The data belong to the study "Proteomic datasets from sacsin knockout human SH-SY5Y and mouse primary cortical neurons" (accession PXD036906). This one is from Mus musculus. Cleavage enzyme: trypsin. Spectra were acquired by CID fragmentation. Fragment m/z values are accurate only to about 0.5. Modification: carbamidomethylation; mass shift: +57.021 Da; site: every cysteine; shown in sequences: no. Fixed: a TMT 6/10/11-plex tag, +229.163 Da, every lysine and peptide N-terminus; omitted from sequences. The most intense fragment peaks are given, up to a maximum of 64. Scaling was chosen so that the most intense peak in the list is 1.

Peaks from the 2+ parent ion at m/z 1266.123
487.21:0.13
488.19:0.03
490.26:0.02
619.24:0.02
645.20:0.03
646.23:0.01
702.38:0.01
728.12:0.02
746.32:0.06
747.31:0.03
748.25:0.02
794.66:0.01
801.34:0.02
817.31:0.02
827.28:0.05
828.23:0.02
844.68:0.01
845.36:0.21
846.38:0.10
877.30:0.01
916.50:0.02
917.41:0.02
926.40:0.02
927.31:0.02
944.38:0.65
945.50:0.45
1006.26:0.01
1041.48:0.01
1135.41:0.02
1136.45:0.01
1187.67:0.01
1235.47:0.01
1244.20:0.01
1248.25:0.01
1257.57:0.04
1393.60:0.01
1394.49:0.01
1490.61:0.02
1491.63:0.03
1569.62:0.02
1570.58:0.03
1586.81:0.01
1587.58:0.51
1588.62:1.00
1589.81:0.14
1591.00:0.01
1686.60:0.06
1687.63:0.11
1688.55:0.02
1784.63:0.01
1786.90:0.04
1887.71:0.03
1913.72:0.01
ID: AADGTTVVPPEEEEEEEGGK
Certainty: 99%
Modified residues: only the fixed ones
Chemical formula: C101[13C]8H173N23[15N]2O43
Backbone bonds with an ion: 10 of 19
Organism: Mus musculus
Neutral mass: 2530.231 Da
Residues whose order the peaks leave open: A1-D3, G4-T5, P10-E12, G18-K20
Ions assigned: 490.26 [y3], 619.24 [y4], 877.30 [y6], 1135.41 [y8], 1587.58 [y12], 1686.60 [y13], 487.21 [b3], 645.20 [b5], 746.32 [b6], 845.36 [b7], 944.38 [b8], 1041.48 [b9], 1569.62 [y12-H2O], 1570.58 [y12-NH3], 827.28 [b7-H2O], 926.40 [b8-H2O], 817.31 [a7], 916.50 [a8], 488.19 [b3 isotope], 646.23 [b5 isotope], 747.31 [b6 isotope], 828.23 [b7-H2O isotope], 846.38 [b7 isotope], 927.31 [b8-H2O isotope], 945.50 [b8 isotope], 1136.45 [y8 isotope]